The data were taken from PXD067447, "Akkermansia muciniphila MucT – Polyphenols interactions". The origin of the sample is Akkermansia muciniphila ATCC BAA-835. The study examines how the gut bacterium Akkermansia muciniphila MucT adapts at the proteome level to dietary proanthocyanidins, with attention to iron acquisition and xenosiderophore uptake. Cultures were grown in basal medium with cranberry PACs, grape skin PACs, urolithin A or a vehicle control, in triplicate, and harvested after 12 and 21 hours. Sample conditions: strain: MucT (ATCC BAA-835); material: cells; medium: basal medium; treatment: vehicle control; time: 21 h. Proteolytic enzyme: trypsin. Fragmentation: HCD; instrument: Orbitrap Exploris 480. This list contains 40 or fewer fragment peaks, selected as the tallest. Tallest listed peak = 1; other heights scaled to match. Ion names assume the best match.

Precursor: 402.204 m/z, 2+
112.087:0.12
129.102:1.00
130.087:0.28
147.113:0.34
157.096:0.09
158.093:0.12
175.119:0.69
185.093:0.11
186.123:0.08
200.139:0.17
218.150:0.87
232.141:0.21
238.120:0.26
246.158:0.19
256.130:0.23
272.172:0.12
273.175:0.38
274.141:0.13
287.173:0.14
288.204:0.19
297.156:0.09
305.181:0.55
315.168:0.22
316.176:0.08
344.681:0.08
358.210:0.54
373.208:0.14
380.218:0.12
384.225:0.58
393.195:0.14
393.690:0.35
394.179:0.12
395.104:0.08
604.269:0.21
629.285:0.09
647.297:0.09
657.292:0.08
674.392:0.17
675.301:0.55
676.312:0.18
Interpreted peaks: 112.087 = imm R-NH3; 158.093 = y_1-NH3; 175.119 = y_1; 200.139 = b_2; 246.158 = y_2; 287.173 = a_3; 297.156 = b_3-H2O; 315.168 = b_3; 393.195 = precursor-H2O++; 393.690 = precursor-NH3++; 604.269 = y_5; 629.285 = b_6; 657.292 = y_6-H2O; 675.301 = y_6
Potential peptides:
* KADQDAR, fairly high, 95%
Elemental formula: C31H54N12O13 | Monoisotopic mass: 802.3933 Da | Explained intensity: 31% | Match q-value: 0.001 | From protein: Uncharacterized protein (Amuc_1229, B2URG9) | Position in protein: 167-173 | Protein's organism: Akkermansia muciniphila | Precursor neutral mass: 802.393 Da | Cleavage: one end was not made by the enzyme | Residues whose order the peaks leave open: Q4-D5